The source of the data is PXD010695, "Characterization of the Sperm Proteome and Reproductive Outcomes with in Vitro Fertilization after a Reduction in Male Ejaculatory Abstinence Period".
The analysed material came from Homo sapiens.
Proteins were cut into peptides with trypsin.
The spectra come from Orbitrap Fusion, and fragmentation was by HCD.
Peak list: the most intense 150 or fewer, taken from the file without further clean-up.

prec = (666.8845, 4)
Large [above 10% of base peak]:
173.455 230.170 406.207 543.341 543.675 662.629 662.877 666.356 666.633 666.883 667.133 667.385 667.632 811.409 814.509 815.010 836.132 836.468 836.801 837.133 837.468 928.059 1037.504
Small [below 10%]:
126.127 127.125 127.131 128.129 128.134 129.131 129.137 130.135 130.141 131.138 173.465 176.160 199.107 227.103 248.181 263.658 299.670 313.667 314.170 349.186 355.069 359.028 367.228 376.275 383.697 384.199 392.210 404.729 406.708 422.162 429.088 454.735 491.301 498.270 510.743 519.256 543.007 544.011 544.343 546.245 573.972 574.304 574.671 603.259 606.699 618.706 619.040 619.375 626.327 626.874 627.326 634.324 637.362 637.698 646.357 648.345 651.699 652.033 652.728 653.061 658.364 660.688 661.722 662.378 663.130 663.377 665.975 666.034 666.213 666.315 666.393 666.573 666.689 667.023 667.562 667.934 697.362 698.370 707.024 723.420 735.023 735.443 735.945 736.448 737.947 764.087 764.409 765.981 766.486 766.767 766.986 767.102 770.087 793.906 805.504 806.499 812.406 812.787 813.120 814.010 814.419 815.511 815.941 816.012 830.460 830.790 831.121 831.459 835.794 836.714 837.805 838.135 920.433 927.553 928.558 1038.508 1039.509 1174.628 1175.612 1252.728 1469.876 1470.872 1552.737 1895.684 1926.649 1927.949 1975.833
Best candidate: (+229.16)-HMQANPEPPK(+229.16)K(+229.16)NNDK(+229.16)
Conf.: 99%
Lower-ranked matches: none
Mods: a TMT 6/10/11-plex tag on the N-terminus, a TMT 6/10/11-plex tag on K10, a TMT 6/10/11-plex tag on K11 and a TMT 6/10/11-plex tag on K15
Calculated mass: 2663.4989 Da
Error: +3.8 ppm
Matched intensity: 66%
Bonds covered: 10 of 14
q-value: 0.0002
Protein: Ras suppressor protein 1 (RSU1, Q15404)
Residues: 249-263
Precursor neutral mass: 2663.509 Da
Ions assigned: y1+ = 376.275 | y2+ = 491.301 | y7++ = 765.981 | y8++ = 814.509 | y8+++ = 543.341 | y10++ = 927.553 | y10+++ = 618.706 | y14+++ = 766.767 | b1+ = 367.228 | b2+ = 498.270 | b3+ = 626.327 | b3++ = 313.667 | b4+ = 697.362 | b4++ = 349.186 | b5+ = 811.409 | b5++ = 406.207 | b6++ = 454.735 | b7+ = 1037.504 | b7++ = 519.256 | y8-H2O++ = 805.504 | b7-NH3++ = 510.743 | p-H2O++++ = 662.378 | p-NH3++++ = 662.629 | p++++ = 666.883 | internal PE-CO = 199.107 | internal PE = 227.103 | cleaved tag = 230.170 | tag reporter = 126.127 | tag reporter = 127.125 | tag reporter = 127.131 | tag reporter = 128.129 | tag reporter = 128.134 | tag reporter = 129.131 | tag reporter = 129.137 | tag reporter = 130.135 | tag reporter = 130.141 | tag reporter = 131.138 | b3++ isotope = 314.170 | b5++ isotope = 406.708 | y8+++ isotope = 543.675 | y8+++ 2nd isotope = 544.011 | y8+++ 3rd isotope = 544.343 | y10+++ isotope = 619.040 | y10+++ 2nd isotope = 619.375 | b3+ isotope = 627.326 | p-NH3++++ isotope = 662.877 | p-NH3++++ 2nd isotope = 663.130 | p-NH3++++ 3rd isotope = 663.377 | p++++ isotope = 667.133 | p++++ 2nd isotope = 667.385 | p++++ 3rd isotope = 667.632 | b4+ isotope = 698.370 | y7++ isotope = 766.486 | y7++ 2nd isotope = 766.986 | y14+++ isotope = 767.102 | b5+ isotope = 812.406 | y8++ isotope = 815.010 | y8++ 2nd isotope = 815.511 | y8++ 3rd isotope = 816.012 | y10++ isotope = 928.059 | y10++ 2nd isotope = 928.558 | b7+ isotope = 1038.508 | b7+ 2nd isotope = 1039.509